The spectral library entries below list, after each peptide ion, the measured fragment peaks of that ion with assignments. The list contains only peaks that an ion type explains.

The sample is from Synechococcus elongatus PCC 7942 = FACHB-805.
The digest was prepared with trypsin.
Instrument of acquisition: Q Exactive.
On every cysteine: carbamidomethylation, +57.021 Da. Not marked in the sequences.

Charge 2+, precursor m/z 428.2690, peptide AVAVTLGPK
127.087	4	internal GP-CO
129.102	7	y1-H2O
130.086	2	y1-NH3
143.118	100	a2
147.113	6	y1
155.081	4	internal GP
171.113	34	b2
187.144	17	internal TL-CO
197.128	1	internal TL-H2O
201.123	1	internal VT
215.139	3	internal TL
226.155	6	y2-H2O
227.139	2	y2-NH3
242.150	5	b3
244.165	25	y2
254.150	5	internal AVT-H2O
272.160	10	internal AVT
283.176	2	y3-H2O
301.187	32	y3
414.271	11	y4
442.266	1	b5
515.319	17	y5
614.387	10	y6
667.412	2	y7-H2O
685.424	43	y7
784.495	1	y8
Probability correct: 0.99